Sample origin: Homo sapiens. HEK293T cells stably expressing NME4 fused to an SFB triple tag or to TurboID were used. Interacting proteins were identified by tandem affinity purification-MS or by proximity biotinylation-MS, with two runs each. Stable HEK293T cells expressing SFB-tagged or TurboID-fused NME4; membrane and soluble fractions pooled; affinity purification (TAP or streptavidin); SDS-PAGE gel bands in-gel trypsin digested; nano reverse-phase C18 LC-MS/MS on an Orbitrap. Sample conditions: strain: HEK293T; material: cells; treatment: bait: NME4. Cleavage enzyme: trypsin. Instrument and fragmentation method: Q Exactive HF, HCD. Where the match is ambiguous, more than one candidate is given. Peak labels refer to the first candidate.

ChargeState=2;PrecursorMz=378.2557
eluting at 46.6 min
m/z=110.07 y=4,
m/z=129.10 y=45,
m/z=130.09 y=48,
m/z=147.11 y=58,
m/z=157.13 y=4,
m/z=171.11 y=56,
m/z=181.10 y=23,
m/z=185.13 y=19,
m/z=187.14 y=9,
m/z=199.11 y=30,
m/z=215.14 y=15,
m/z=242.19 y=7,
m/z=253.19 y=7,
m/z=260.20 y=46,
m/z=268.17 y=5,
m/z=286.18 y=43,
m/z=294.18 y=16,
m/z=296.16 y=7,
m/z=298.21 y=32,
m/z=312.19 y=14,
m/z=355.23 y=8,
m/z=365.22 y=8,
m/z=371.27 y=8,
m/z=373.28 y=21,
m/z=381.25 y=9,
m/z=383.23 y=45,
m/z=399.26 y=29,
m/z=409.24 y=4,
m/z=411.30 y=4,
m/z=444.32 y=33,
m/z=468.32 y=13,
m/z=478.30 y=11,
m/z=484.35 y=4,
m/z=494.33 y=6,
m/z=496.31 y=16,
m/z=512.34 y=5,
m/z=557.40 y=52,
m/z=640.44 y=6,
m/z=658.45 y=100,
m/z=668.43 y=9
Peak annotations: y1-H2O = 129.10 | y1-NH3 = 130.09 | y1 = 147.11 | int LA-CO = 157.13 | a2 = 171.11 | b2-H2O = 181.10 | int LA = 185.13 | int TL-CO = 187.14 | b2 = 199.11 | int TL = 215.14 | y2-H2O = 242.19 | y2 = 260.20 | int TLA-H2O = 268.17 | int TLA = 286.18 | b3-H2O = 294.18 | int LAL = 298.21 | b3 = 312.19 | a4 = 355.23 | b4-H2O = 365.22 | y3 = 373.28 | b4 = 383.23 | int TLAL = 399.26 | int LALL = 411.30 | y4 = 444.32 | a5 = 468.32 | b5-H2O = 478.30 | b5 = 496.31 | y5 = 557.40 | y6-H2O = 640.44 | y6 = 658.45
Best match: PTLALLK
Confidence: 0.99
Modifications: none
Molecular formula: C36H66N8O9
Monoisotopic mass: 754.4953 Da
Precursor mass error: +2.1 ppm
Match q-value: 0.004
Protein: Thioredoxin domain-containing protein 9 (TXNDC9, O14530)
Protein's organism: Homo sapiens
Neutral mass: 754.497 Da
Cleavage: one end was not made by the enzyme
Order taken from the database: none